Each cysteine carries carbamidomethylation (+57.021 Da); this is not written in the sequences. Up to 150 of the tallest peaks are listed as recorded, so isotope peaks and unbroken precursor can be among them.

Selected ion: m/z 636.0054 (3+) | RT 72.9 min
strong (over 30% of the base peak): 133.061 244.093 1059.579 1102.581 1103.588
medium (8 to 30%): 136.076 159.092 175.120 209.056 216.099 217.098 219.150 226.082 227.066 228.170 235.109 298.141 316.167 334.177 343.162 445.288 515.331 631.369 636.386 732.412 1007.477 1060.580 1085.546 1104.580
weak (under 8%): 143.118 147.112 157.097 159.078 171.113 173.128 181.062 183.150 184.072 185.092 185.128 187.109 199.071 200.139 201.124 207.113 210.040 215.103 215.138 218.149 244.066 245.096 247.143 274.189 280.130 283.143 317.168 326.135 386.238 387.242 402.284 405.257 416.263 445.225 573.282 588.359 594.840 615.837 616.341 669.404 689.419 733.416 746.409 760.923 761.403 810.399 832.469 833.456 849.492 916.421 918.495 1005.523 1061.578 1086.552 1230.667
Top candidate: DQVFSVKPSWTWK[+43.0058]VR
Assignment confidence: 0.90
Monoisotopic mass: 1904.9897 Da; Precursor error: +2.4 ppm; Matched intensity: 60%; Source protein: VWFD domain-containing protein (DPMN_105036, A0A9D4H8U5); Location: 459-473; Taxon: Dreissena polymorpha; Precursor neutral mass: 1904.994 Da
Peaks accounted for:
b2 244.093
y8 1102.581
y8 iso1 1103.588
b2-NH3 227.066
y1 175.120
internal-VFS-H2O 316.167
y8-NH3 1085.546
immonium W 159.092
b2-H2O 226.082
internal-VFS 334.177
internal-VK 228.170
b3 343.162
y4 631.369
y5 732.412
internal-FS 235.109
a2 216.099
internal-FS-H2O 217.098
internal-VF-CO 219.150
y3 445.288
y8-NH3 iso1 1086.552
y9++ 615.837
y7 1005.523
b2 iso1 245.096
internal-FS-CO 207.113
internal-VF 247.143
y5 iso1 733.416
y9 1230.667
y6 918.495
y9++ iso1 616.341
internal-PS-CO 157.097
b3-NH3 326.135
internal-VFS-H2O iso1 317.168
internal-SV 187.109
internal-PS 185.092
y2 274.189

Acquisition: The sample comes from Dreissena polymorpha. The peptides result from digestion with trypsin. Instrument: Q Exactive HF.